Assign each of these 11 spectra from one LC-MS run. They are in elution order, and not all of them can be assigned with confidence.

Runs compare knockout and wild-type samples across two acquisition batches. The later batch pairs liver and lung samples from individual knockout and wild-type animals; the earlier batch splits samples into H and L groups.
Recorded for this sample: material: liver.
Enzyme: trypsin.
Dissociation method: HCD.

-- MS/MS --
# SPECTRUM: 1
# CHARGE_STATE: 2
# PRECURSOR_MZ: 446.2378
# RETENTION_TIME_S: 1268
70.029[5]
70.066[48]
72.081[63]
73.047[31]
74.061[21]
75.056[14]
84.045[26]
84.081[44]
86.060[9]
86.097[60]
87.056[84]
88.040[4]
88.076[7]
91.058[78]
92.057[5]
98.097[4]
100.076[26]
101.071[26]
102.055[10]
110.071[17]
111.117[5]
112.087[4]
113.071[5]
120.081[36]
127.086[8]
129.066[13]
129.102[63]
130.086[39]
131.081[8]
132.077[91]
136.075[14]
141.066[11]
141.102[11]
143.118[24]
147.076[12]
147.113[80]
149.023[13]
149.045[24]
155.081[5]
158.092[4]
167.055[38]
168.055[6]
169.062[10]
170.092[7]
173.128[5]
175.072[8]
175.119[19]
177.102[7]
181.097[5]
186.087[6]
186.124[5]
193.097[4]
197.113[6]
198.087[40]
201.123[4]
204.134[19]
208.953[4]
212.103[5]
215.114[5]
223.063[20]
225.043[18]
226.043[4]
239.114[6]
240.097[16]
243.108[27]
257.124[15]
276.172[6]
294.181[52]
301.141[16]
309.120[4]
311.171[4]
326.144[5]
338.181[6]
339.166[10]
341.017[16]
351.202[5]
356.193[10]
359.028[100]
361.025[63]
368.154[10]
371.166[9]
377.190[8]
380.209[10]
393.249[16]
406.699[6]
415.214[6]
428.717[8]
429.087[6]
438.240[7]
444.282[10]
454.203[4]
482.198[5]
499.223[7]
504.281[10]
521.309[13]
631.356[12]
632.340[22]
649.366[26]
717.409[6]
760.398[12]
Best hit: (cam)-GQQQVFK
Estimated confidence: 75%
Also possible: n/a
Precursor neutral mass: 890.461 Da
Assignments: 72.081 is imm(V), 84.045 is imm(Q-NH3), 84.081 is imm(K-NH3), 87.056 is a(1), 101.071 is imm(Q), 120.081 is imm(F), 129.102 is y(1)-H2O, 130.086 is y(1)-NH3, 147.113 is y(1), 215.114 is a(2), 243.108 is b(2), 276.172 is y(2)-H2O, 294.181 is y(2), 356.193 is int(QQV), 371.166 is b(3), 393.249 is y(3), 482.198 is b(4)-NH3, 499.223 is b(4), 504.281 is y(4)-NH3, 521.309 is y(4), 632.340 is y(5)-NH3, 649.366 is y(5), 760.398 is y(6)-NH3

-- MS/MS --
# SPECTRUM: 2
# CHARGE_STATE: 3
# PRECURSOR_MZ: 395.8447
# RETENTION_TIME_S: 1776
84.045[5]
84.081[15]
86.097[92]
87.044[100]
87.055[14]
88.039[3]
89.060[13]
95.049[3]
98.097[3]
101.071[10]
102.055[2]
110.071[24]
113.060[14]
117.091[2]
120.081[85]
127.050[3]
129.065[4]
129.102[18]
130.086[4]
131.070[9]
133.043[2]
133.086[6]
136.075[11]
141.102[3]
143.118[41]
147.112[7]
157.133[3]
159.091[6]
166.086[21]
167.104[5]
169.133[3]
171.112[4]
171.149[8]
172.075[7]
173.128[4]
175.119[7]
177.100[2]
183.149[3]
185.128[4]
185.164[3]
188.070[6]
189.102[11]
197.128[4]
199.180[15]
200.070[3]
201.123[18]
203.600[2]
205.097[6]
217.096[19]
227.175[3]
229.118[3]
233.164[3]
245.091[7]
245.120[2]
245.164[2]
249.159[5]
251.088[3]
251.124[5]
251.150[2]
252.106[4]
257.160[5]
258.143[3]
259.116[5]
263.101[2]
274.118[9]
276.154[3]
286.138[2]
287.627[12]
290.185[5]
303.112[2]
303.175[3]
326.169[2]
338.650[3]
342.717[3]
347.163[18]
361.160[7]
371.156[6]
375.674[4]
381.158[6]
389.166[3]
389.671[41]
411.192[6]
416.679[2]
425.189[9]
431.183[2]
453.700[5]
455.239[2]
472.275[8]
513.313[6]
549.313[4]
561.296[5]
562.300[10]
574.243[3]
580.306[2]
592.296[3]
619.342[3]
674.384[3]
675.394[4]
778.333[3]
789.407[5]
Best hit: HNHQGFGAGNF
Estimated confidence: 99%
Also possible: n/a
Precursor neutral mass: 1184.512 Da
Termini: one end was not made by the enzyme
Assignments: 84.045 is imm(Q-NH3), 87.055 is imm(N), 101.071 is imm(Q), 110.071 is imm(H), 120.081 is imm(F), 166.086 is y(1), 252.106 is b(2), 259.116 is b(4)++, 263.101 is y(2)-NH3, 287.627 is b(5)++, 361.160 is b(6)++, 371.156 is b(3)-H2O, 381.158 is b(7)-NH3++, 389.166 is b(3), 389.671 is b(7)++, 416.679 is b(8)-NH3++, 425.189 is b(8)++, 453.700 is b(9)++, 574.243 is b(5), 778.333 is b(7)

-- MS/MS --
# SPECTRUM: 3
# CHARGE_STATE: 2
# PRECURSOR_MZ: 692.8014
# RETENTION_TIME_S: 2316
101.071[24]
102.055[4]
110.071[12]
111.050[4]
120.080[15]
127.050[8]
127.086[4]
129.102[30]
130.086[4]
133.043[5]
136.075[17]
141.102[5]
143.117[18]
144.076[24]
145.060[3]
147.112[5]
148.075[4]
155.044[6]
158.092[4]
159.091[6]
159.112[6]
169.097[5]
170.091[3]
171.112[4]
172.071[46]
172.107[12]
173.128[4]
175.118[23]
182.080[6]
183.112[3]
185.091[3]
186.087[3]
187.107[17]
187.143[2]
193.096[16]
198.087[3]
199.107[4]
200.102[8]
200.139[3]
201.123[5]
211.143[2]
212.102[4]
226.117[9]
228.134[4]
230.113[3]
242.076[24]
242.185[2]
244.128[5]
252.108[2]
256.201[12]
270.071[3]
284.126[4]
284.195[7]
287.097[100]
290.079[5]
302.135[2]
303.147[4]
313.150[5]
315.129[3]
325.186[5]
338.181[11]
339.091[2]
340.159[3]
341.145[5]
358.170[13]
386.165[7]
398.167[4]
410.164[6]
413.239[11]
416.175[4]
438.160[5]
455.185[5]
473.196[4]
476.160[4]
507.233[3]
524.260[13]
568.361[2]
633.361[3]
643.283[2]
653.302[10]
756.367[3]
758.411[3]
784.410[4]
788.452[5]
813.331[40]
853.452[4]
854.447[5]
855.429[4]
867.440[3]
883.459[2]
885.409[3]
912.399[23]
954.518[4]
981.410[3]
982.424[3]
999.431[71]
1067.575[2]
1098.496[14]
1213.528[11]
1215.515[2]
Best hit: (cam)-GGDVSVC(cam)EWYR
Estimated confidence: 70%
Also possible: n/a
Precursor neutral mass: 1383.588 Da
Assignments: 102.055 is imm(E), 133.043 is imm(C(cam)), 136.075 is imm(Y), 144.076 is a(2), 158.092 is y(1)-NH3, 159.091 is imm(W), 159.112 is int(VS-CO), 169.097 is int(VS-H2O), 172.071 is b(2), 175.118 is y(1), 187.107 is int(VS), 287.097 is b(3), 290.079 is int(C(cam)E), 302.135 is int(DVS), 338.181 is y(2), 358.170 is a(4), 386.165 is b(4), 398.167 is y(5)-H2O++, 455.185 is b(5)-H2O, 473.196 is b(5), 476.160 is int(C(cam)EW), 507.233 is y(3)-NH3, 524.260 is y(3), 653.302 is y(4), 813.331 is y(5), 912.399 is y(6), 999.431 is y(7), 1098.496 is y(8), 1213.528 is y(9)

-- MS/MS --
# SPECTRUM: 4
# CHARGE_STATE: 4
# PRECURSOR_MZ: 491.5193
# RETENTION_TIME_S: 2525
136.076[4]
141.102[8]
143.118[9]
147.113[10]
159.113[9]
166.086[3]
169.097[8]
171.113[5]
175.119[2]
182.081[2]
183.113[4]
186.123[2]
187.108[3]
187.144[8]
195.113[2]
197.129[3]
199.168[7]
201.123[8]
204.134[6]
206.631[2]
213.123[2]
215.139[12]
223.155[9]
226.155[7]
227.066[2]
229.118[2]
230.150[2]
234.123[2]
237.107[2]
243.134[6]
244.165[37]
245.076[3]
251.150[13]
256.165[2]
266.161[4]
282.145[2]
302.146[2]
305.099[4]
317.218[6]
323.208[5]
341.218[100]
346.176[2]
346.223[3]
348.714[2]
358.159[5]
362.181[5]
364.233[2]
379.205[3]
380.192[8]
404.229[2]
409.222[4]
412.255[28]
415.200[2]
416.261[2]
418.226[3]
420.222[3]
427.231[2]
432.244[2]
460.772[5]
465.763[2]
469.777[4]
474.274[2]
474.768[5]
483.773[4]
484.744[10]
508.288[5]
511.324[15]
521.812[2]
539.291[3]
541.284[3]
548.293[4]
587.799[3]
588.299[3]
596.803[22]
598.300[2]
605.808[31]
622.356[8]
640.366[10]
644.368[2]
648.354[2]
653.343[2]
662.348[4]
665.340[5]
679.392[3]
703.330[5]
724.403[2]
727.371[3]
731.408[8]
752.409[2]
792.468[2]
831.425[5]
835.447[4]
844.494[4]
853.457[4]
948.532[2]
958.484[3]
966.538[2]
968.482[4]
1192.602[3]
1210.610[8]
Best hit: ELHKPFTIEDIEVAPPK
Estimated confidence: 99%
Also possible: n/a
Precursor neutral mass: 1962.048 Da
Termini: one end was not made by the enzyme
Assignments: 141.102 is int(AP-CO), 147.113 is y(1), 169.097 is int(AP), 171.113 is y(3)++, 195.113 is int(PP), 201.123 is int(DI-CO), 206.631 is y(4)++, 215.139 is a(2), 223.155 is int(LH-CO), 226.155 is y(2)-H2O, 227.066 is int(ED-H2O), 229.118 is int(DI), 243.134 is b(2), 244.165 is y(2), 245.076 is int(ED), 251.150 is int(LH), 256.165 is y(5)++, 266.161 is int(HK), 323.208 is y(3)-H2O, 341.218 is y(3), 346.176 is int(PFT), 358.159 is int(IED), 362.181 is b(3)-H2O, 380.192 is b(3), 412.255 is y(4), 418.226 is b(7)-H2O++, 427.231 is b(7)++, 474.274 is int(KPFT), 474.768 is b(8)-H2O++, 483.773 is b(8)++, 508.288 is b(4), 511.324 is y(5), 539.291 is b(9)-H2O++, 548.293 is b(9)++, 588.299 is int(PFTIE), 596.803 is b(10)-H2O++, 605.808 is b(10)++, 622.356 is y(6)-H2O, 640.366 is y(6), 653.343 is b(11)-H2O++, 662.348 is b(11)++, 703.330 is int(PFTIED), 752.409 is b(6), 835.447 is b(7)-H2O, 853.457 is b(7), 948.532 is b(8)-H2O, 966.538 is b(8), 1192.602 is b(10)-H2O, 1210.610 is b(10)

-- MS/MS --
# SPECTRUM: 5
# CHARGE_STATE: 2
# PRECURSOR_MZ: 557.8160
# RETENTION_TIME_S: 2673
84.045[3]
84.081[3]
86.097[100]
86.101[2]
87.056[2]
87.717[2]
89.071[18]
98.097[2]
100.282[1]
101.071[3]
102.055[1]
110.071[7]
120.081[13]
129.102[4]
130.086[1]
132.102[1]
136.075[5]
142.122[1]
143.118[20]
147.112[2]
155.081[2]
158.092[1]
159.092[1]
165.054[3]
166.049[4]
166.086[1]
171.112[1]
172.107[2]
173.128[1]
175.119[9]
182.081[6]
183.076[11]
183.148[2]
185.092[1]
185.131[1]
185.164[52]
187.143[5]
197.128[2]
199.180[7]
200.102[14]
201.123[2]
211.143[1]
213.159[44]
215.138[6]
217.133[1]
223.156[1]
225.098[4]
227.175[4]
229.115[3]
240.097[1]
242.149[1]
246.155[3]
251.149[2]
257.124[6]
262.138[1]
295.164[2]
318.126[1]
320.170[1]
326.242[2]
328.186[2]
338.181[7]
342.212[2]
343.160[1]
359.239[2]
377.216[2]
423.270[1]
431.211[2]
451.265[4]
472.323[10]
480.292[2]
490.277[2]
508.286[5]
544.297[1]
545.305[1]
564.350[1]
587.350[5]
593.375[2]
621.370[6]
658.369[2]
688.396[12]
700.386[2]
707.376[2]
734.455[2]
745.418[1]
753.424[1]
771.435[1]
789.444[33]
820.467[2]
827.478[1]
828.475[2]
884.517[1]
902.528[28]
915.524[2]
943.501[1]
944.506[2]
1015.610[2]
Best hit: AQGLISHIIY
Estimated confidence: 80%
Also possible: n/a
Precursor neutral mass: 1113.617 Da
Assignments: 84.045 is imm(Q-NH3), 86.097 is imm(L/I), 101.071 is imm(Q), 110.071 is imm(H), 136.075 is imm(Y), 172.107 is a(2), 182.081 is y(1), 183.076 is b(2)-NH3, 200.102 is b(2), 240.097 is b(3)-NH3, 257.124 is b(3), 295.164 is y(2), 320.170 is int(ISH-H2O), 338.181 is int(ISH), 451.265 is int(LISH), 545.305 is y(4), 707.376 is b(7), 745.418 is y(6), 820.467 is b(8), 915.524 is y(8)

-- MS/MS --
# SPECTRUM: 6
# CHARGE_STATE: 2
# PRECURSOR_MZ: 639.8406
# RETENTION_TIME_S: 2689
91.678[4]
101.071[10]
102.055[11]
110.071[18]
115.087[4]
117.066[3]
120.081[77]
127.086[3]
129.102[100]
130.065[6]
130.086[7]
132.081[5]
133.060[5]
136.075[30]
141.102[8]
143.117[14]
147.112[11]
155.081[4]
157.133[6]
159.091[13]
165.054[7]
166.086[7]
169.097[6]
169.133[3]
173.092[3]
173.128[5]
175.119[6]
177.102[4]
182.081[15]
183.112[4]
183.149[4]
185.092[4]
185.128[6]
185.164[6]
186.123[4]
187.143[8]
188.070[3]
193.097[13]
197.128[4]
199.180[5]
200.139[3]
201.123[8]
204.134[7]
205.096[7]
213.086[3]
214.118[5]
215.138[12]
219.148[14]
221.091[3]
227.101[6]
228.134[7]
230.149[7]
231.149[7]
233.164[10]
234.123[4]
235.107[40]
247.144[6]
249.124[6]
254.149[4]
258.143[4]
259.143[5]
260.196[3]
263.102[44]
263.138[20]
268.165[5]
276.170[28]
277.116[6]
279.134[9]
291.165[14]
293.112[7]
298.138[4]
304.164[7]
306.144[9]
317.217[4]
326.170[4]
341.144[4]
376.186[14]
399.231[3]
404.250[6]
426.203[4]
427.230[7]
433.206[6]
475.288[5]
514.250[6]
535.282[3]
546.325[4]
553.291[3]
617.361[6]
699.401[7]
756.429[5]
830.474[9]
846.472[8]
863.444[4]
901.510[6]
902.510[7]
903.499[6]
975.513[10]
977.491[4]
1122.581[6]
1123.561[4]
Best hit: (cam)-VFEFGGPEVLK
Estimated confidence: 75%
Also possible: n/a
Precursor neutral mass: 1277.667 Da
Assignments: 102.055 is imm(E), 120.081 is imm(F), 129.102 is a(1), 130.086 is y(1)-NH3, 147.112 is y(1), 260.196 is y(2), 276.170 is a(2), 304.164 is b(2), 326.170 is int(PEV), 341.144 is int(GGPE), 433.206 is b(3), 699.401 is y(7), 846.472 is y(8), 975.513 is y(9), 1122.581 is y(10)

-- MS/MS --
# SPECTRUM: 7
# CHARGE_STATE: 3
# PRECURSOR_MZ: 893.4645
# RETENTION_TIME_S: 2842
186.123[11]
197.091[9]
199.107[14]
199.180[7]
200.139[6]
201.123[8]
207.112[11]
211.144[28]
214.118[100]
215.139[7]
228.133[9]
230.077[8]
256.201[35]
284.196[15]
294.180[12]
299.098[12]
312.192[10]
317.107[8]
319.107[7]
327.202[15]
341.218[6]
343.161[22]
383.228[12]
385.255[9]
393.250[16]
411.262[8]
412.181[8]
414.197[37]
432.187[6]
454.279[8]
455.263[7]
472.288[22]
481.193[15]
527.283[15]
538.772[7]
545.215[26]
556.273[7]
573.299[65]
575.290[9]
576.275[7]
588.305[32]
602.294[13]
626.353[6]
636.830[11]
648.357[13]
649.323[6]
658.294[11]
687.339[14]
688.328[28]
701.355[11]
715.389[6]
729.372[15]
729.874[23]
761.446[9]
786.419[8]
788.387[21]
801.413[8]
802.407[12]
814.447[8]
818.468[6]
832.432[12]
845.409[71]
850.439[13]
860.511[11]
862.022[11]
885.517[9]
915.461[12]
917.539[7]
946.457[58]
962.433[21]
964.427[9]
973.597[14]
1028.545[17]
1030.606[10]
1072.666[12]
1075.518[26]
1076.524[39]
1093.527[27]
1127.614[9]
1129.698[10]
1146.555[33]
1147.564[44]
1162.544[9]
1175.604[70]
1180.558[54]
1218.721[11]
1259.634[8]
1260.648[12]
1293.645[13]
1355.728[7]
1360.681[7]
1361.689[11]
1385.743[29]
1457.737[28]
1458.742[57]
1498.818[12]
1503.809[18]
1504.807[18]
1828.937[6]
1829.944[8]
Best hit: (cam)-VGEALVSHPEVPLISFTGSQPTAER
Estimated confidence: 55%
Also possible: n/a
Precursor neutral mass: 2677.372 Da
Assignments: 186.123 is a(2), 199.107 is int(PT), 201.123 is int(IS), 211.144 is int(PL), 214.118 is b(2), 284.196 is int(ALV), 343.161 is b(3), 411.262 is int(PLIS), 414.197 is b(4), 527.283 is b(5), 538.772 is b(10)++, 556.273 is y(5)-NH3, 573.299 is y(5), 588.305 is b(11)++, 626.353 is b(6), 636.830 is b(12)++, 701.355 is y(6), 788.387 is y(7), 832.432 is b(8)-H2O, 845.409 is y(8), 850.439 is b(8), 946.457 is y(9), 1075.518 is y(10)-H2O, 1076.524 is b(10), 1093.527 is y(10), 1162.544 is y(11)-H2O, 1175.604 is b(11), 1180.558 is y(11), 1293.645 is y(12), 1385.743 is b(13), 1498.818 is b(14), 1828.937 is y(17), 1829.944 is y(17) 13C

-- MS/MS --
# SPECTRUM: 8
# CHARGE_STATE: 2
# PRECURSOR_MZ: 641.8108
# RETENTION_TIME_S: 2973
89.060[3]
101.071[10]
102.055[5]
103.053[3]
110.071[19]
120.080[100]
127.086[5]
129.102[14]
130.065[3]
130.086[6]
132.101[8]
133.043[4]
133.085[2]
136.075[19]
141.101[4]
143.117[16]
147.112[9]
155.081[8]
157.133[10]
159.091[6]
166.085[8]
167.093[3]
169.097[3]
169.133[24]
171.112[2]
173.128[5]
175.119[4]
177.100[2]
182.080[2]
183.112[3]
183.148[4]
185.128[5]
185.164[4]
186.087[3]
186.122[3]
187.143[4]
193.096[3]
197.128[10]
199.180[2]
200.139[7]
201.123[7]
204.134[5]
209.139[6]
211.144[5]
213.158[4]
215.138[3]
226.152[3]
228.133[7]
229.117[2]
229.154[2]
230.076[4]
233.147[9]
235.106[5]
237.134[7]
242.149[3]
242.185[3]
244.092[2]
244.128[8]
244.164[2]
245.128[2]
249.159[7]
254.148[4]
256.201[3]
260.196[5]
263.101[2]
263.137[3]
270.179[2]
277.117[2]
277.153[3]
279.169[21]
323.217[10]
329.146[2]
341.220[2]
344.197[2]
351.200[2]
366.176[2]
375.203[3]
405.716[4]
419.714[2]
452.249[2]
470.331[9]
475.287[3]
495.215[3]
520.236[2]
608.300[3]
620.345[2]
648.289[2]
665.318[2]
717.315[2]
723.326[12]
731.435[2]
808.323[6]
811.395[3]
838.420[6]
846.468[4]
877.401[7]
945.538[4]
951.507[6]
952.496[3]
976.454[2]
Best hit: YLQDAGC(cam)PVFL
Estimated confidence: 70%
Also possible: n/a
Precursor neutral mass: 1281.607 Da
Assignments: 101.071 is imm(Q), 120.080 is imm(F), 132.101 is y(1), 133.043 is imm(C(cam)), 136.075 is imm(Y), 244.092 is int(DAG), 249.159 is a(2), 277.153 is b(2), 279.169 is y(2), 344.197 is int(PVF), 475.287 is y(4), 520.236 is b(4), 648.289 is b(6), 808.323 is b(7)

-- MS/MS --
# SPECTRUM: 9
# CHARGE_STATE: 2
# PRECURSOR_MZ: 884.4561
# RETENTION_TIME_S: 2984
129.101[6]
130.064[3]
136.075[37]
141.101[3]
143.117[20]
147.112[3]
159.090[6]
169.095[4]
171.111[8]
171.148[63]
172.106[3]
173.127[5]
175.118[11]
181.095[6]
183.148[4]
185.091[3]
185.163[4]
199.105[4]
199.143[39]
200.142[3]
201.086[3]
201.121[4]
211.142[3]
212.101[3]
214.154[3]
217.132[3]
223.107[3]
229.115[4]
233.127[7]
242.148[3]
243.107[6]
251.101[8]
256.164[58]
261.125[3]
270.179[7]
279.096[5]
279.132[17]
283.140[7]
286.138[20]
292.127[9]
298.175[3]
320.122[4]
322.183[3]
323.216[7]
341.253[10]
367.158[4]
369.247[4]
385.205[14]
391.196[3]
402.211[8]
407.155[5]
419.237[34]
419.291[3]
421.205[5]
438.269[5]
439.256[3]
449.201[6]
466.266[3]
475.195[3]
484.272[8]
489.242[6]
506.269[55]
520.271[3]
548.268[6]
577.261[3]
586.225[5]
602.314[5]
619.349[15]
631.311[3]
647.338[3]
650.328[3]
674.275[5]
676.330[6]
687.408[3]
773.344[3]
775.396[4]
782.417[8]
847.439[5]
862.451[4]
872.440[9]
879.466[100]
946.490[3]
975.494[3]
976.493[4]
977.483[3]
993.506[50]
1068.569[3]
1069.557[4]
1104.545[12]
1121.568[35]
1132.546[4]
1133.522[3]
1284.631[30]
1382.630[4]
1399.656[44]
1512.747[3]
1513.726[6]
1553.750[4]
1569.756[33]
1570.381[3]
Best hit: VVGLDYQNPYLSPFR
Estimated confidence: 99%
Also possible: n/a
Precursor neutral mass: 1766.898 Da
Termini: one end was not made by the enzyme
Assignments: 136.075 is imm(Y), 143.117 is int(GL-CO), 171.111 is int(GL), 171.148 is a(2), 173.127 is int(LS-CO), 175.118 is y(1), 185.091 is int(SP), 199.143 is b(2), 201.121 is int(LS), 212.101 is int(NP), 229.115 is int(LD), 243.107 is int(QN), 251.101 is int(DY-CO), 256.164 is b(3), 270.179 is int(VGL), 279.096 is int(DY), 286.138 is int(GLD), 292.127 is int(YQ), 298.175 is int(LSP), 322.183 is y(2), 341.253 is a(4), 369.247 is b(4), 385.205 is int(VGLD), 402.211 is y(3)-NH3, 407.155 is int(DYQ), 419.237 is y(3), 449.201 is int(GLDY), 466.266 is b(5)-H2O, 484.272 is b(5), 489.242 is y(4)-NH3, 506.269 is y(4), 619.349 is y(5), 647.338 is b(6), 775.396 is b(7), 782.417 is y(6), 879.466 is y(7), 975.494 is y(8)-H2O, 976.493 is y(8)-NH3, 993.506 is y(8), 1104.545 is y(9)-NH3, 1121.568 is y(9), 1284.631 is y(10), 1382.630 is y(11)-NH3, 1399.656 is y(11), 1512.747 is y(12), 1569.756 is y(13)

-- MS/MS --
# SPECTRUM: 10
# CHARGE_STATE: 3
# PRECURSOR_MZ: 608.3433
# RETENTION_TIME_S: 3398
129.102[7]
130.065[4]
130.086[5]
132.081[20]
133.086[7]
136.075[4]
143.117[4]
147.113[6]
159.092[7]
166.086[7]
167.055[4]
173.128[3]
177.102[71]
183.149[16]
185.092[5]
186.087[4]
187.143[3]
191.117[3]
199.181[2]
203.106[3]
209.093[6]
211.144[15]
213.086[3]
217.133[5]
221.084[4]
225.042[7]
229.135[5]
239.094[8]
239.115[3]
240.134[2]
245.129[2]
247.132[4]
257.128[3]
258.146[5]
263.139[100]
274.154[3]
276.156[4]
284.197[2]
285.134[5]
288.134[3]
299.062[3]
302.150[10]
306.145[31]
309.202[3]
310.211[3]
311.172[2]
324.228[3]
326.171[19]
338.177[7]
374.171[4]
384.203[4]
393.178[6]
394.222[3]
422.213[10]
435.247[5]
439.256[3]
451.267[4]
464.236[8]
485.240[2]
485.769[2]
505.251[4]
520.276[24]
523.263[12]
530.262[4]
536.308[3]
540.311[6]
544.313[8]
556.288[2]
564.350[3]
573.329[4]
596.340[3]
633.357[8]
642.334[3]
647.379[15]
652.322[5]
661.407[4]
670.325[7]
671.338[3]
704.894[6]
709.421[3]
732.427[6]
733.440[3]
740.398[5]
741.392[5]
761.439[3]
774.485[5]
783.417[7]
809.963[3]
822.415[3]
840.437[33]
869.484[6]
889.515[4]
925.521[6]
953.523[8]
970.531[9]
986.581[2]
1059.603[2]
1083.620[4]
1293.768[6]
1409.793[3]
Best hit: (cam)-FPLDPLITHVLPFEK
Estimated confidence: 85%
Also possible: n/a
Precursor neutral mass: 1822.008 Da
Assignments: 129.102 is y(1)-H2O, 130.086 is y(1)-NH3, 147.113 is y(1), 177.102 is a(1), 203.106 is y(3)-H2O++, 258.146 is y(2)-H2O, 274.154 is a(2), 276.156 is y(2), 302.150 is b(2), 310.211 is int(VLP), 324.228 is int(PLI), 326.171 is int(PLD), 374.171 is int(PFE), 435.247 is y(7)++, 439.256 is int(LDPL), 451.267 is int(ITHV), 485.769 is y(8)++, 520.276 is y(4), 530.262 is b(4), 536.308 is int(PLDPL), 540.311 is y(14)+++, 633.357 is y(5), 647.379 is y(11)++, 661.407 is int(PLITHV), 704.894 is y(12)++, 732.427 is y(6), 740.398 is b(6), 761.439 is y(13)++, 809.963 is y(14)++, 869.484 is y(7), 953.523 is y(8)-NH3, 970.531 is y(8), 1083.620 is y(9), 1293.768 is y(11)

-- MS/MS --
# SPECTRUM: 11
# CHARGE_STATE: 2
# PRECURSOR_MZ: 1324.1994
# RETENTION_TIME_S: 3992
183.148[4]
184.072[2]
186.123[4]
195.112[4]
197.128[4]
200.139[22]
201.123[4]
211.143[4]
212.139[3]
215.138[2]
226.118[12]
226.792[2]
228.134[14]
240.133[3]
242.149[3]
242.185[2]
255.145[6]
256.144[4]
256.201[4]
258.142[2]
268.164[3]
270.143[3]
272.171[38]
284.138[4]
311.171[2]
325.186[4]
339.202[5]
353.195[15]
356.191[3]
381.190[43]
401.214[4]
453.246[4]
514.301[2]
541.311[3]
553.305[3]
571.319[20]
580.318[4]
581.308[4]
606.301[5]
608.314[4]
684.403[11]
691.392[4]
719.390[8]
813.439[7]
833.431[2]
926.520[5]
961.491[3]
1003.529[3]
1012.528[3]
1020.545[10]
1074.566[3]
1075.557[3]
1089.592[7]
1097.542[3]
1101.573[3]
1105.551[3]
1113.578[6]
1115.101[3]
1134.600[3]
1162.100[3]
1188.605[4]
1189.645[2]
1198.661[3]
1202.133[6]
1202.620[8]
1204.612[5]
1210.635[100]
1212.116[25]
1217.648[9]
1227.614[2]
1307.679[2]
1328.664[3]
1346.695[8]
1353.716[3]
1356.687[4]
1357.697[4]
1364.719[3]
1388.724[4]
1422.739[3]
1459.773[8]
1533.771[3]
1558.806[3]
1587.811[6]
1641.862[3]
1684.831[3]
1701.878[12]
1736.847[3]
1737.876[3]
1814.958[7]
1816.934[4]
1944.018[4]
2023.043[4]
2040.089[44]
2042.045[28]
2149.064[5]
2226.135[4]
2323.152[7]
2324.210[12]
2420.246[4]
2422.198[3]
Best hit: (cam)-GLPPWPQLNQLEQYLEIGLEPR
Estimated confidence: 70%
Also possible: n/a
Precursor neutral mass: 2646.384 Da
Assignments: 183.148 is int(LP-CO), 195.112 is int(PP), 200.139 is a(2), 211.143 is int(LP), 226.118 is int(PQ), 228.134 is b(2), 242.149 is int(QL), 255.145 is y(2)-NH3, 256.144 is int(PW-CO), 272.171 is y(2), 284.138 is int(PW), 325.186 is b(3), 339.202 is int(PQL), 356.191 is int(QLN), 381.190 is int(PPW), 401.214 is y(3), 453.246 is int(PQLN), 514.301 is y(4), 553.305 is y(5)-H2O, 571.319 is y(5), 580.318 is a(5), 606.301 is int(PPWPQ), 608.314 is b(5), 684.403 is y(6), 719.390 is int(PPWPQL), 813.439 is y(7), 833.431 is b(7), 926.520 is y(8), 1020.545 is y(17)++, 1089.592 is y(9), 1113.578 is y(18)++, 1162.100 is y(19)++, 1188.605 is b(10), 1202.133 is y(20)-NH3++, 1210.635 is y(20)++, 1217.648 is y(10), 1328.664 is y(11)-H2O, 1346.695 is y(11), 1459.773 is y(12), 1558.806 is b(13), 1587.811 is y(13), 1684.831 is y(14)-NH3, 1701.878 is y(14), 1814.958 is y(15), 1816.934 is b(15)-H2O, 2023.043 is y(17)-NH3, 2040.089 is y(17), 2226.135 is y(18), 2420.246 is y(20)